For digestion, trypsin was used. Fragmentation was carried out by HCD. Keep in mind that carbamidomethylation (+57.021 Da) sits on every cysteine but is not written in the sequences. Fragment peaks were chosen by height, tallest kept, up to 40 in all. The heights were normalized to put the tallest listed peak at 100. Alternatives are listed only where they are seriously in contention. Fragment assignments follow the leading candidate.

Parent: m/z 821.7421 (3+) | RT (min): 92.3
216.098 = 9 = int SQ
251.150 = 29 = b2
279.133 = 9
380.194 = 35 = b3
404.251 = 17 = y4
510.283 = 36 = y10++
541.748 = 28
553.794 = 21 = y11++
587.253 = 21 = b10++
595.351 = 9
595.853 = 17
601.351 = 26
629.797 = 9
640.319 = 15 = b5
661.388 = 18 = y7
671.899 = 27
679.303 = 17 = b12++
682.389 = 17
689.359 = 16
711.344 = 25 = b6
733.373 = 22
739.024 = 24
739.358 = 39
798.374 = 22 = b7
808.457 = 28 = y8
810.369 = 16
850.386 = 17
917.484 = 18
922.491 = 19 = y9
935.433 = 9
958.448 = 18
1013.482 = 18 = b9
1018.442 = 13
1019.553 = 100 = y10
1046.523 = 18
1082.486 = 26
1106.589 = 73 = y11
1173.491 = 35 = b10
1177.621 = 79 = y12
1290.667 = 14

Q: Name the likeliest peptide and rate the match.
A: LHEPYASSQCIASPNFGTVSGLK
Match probability: 0.99